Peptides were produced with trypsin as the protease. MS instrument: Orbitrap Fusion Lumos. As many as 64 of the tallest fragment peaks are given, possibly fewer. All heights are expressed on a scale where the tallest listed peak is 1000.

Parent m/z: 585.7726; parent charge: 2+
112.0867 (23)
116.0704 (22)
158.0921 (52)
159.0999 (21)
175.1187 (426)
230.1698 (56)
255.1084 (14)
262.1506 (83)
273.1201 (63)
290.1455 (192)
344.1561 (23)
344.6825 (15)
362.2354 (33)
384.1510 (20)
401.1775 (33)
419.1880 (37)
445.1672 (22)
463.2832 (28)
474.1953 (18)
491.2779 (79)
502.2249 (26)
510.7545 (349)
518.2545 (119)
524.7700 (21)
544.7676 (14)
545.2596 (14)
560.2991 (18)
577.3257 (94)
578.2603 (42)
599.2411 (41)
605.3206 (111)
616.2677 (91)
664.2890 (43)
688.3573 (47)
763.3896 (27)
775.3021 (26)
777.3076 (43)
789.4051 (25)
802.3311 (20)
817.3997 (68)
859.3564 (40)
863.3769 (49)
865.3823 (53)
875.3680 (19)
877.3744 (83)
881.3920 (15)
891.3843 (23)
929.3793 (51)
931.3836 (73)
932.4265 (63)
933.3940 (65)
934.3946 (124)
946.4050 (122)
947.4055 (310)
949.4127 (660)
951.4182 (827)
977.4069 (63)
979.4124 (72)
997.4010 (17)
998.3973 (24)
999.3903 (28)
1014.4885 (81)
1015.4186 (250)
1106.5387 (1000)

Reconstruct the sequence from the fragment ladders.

A neutral mass of 1169.531 Da follows from the precursor at m/z 585.7726 with charge 2+.

With water plus a proton (19.018) as the starting point, the y ladder from the C-terminus reads:
y1 175.1187: +156.1009 = R
y2 290.1455: +115.0268 = D
y3 419.1880: +129.0425 = E
From the final y ion to the whole peptide (MH+): 751.35 = a stretch of undetermined residues

Reading from the N-terminal end, the b series starts at a proton (1.007):
b1 362.2354: +361.2281 = G with the terminal +304.21
b2 491.2779: +129.0425 = E
b3 605.3206: +114.0427 = N
b5 881.3920: +276.0714 = possibly E + M(+15.99)
End of the b ladder to MH+ - H2O: 271.14 = possibly D + R

The complement of y 419.1880 lies 147.04 from b 605.3206: M(+15.99)

The assignment is (+304.21)-GENM(+15.99)EDR, and calculation gives its mass as 1169.531 Da.

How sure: very high
Peak labels: y1 (175.12) | y2 (290.15) | y3 (419.19) | b1 (362.24) | b2 (491.28) | b3 (605.32) | b5 (881.39) | y1-NH3 (158.09) | y2-NH3 (273.12) | y3-H2O (401.18) | y4-CH4SO (502.22) | y5-CH4SO (616.27) | b4-CH4SO (688.36) | b5-CH4SO (817.40) | b6-CH4SO (932.43) | a2 (463.28) | a3 (577.33) | imm(R-NH3) (112.09)